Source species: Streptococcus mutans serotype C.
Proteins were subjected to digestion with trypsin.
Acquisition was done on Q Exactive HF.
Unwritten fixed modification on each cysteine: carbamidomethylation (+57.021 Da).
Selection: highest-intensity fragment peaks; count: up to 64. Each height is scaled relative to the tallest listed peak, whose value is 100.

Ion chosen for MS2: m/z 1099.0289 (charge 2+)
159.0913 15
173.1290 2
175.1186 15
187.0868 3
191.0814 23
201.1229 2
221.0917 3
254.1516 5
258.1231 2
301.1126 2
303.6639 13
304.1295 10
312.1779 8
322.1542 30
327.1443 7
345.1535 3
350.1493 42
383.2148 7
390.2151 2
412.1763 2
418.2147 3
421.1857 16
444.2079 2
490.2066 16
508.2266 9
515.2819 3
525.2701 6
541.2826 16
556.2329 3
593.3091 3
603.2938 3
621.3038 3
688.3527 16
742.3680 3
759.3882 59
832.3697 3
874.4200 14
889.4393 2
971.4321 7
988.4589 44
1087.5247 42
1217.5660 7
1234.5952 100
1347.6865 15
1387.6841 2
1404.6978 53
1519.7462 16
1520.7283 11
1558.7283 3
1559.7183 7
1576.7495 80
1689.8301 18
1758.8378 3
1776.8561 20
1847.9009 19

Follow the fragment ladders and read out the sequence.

A precursor at m/z 1099.0289 with charge 2+ means a neutral mass of 2196.043 Da.

Reading from the C-terminal end, the y series starts at water plus a proton (19.018):
y1 175.1186: +156.1008 = R
y2 312.1779: +137.0593 = H
y3 383.2148: +71.0369 = A
y5 541.2826: +158.0678 = a gap that may be A + S, or G + T (this step gives no order)
y6 688.3527: +147.0701 = F
y7 759.3882: +71.0355 = A
y8 874.4200: +115.0318 = D
y9 988.4589: +114.0389 = N
y10 1087.5247: +99.0658 = V
y11 1234.5952: +147.0705 = F
y12 1347.6865: +113.0913 = L/I
y13 1404.6978: +57.0113 = G
y15 1576.7495: +172.0517 = a gap that may be D + G (this step gives no order)
y16 1689.8301: +113.0806 = L/I
y17 1776.8561: +87.0260 = S
y18 1847.9009: +71.0448 = A
Difference between MH+ and the last y ion: 349.15 = a gap that may be W + Y (this step gives no order)

The b ladder begins at 1.007 (a proton) and is read from the N-terminus:
b2 350.1493: +349.1420 = a gap that may be W + Y (this step gives no order)
b3 421.1857: +71.0364 = A
b5 621.3038: +200.1181 = a gap that may be L/I + S, or T + V (this step gives no order)

From these steps alone: <gap 349.1420>ASL<gap 172.0517>GLFVNDAF<gap 158.0678>AHR. L stands for leucine or isoleucine, which have the same mass.

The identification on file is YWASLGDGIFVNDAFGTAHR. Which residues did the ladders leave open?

Gap 349.1420 -> YW (349.143)
Gap 172.0517 -> GD (172.048)
Gap 158.0678 -> GT (158.069)
Calculated mass 2196.039 Da; observed 2196.043 Da.

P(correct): 99%
Assignments: y1 175.12, y2 312.18, y3 383.21, y5 541.28, y6 688.35, y7 759.39, y8 874.42, y9 988.46, y10 1087.52, y11 1234.60, y12 1347.69, y13 1404.70, y15 1576.75, y16 1689.83, y17 1776.86, y18 1847.90, b2 350.15, b3 421.19, b5 621.30, y7-NH3 742.37, y9-NH3 971.43, y11-NH3 1217.57, y13-NH3 1387.68, y15-H2O 1558.73, y15-NH3 1559.72, y17-H2O 1758.84, b4-H2O 490.21, b5-H2O 603.29, b8-H2O 832.37, a2 322.15, a5 593.31, internal SL-CO 173.13, internal SL 201.12, internal WA 258.12, internal NDA 301.11, internal WAS-H2O 327.14, internal WAS 345.15, imm. W 159.09